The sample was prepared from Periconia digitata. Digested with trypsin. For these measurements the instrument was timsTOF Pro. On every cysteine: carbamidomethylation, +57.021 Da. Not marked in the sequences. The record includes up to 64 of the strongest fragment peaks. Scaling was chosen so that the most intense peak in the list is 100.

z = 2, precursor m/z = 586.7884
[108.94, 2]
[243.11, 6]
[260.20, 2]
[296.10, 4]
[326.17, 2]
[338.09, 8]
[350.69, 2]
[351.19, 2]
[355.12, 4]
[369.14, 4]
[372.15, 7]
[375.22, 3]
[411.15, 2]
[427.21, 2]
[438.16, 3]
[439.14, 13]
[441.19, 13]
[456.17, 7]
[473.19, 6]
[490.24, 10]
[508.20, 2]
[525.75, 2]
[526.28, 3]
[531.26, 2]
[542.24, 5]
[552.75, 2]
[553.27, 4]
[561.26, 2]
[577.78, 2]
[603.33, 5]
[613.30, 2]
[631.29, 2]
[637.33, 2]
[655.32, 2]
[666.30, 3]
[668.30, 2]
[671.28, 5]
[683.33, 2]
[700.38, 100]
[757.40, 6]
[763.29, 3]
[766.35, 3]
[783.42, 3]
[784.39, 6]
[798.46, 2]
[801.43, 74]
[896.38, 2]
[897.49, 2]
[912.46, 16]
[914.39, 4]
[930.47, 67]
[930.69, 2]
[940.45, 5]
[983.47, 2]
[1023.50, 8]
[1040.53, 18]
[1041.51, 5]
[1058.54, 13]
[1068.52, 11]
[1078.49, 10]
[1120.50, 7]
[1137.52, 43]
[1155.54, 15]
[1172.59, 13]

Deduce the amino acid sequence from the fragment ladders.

Precursor m/z 586.7884, charge 2+, neutral mass 1171.562 Da.

Start at 19.018 (water plus a proton) and follow the y series from the C-terminus:
y2 260.20: +241.18 = a gap (could be K + L/I, in either order)
y3 375.22: +115.02 = D
y4 490.24: +115.02 = D
y5 603.33: +113.09 = L/I
y6 700.38: +97.05 = P
y7 801.43: +101.05 = T
y8 930.47: +129.04 = E
y9 1058.54: +128.07 = Q
From the final y ion to the full peptide (MH+): 114.03 = N

Start at 1.007 (a proton) and follow the b series from the N-terminus:
b2 243.11: +242.10 = a gap (could be N + Q, in either order)
b3 372.15: +129.04 = E
b4 473.19: +101.04 = T
b6 683.33: +210.14 = a gap (could be L/I + P, in either order)

The steps fix NQETPLDD[241.18], where a mass stands for residues that they leave open. L = Leu or Ile.

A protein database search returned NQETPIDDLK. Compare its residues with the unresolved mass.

241.18 Da is LK, whose residues add up to 241.179.
Its calculated mass is 1171.572 Da, and the precursor gives 1171.562.

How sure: almost certain
Fragment matches: y6 700.38, y7 801.43, y8 930.47, y9-H2O 1040.53, y8-H2O 912.46, y9 1058.54, int. PIDD 441.19, y4 490.24, b3 372.15, b4-NH3 456.17, b2 243.11, b4 473.19, y7-NH3 784.39, y5 603.33, y9-NH3 1041.51, b3-NH3 355.12, b6-NH3 666.30, y7-H2O 783.42, y3 375.22, prec-H2O²⁺ 577.78, int. PID 326.17, b6 683.33, y6²⁺ 350.69, y2 260.20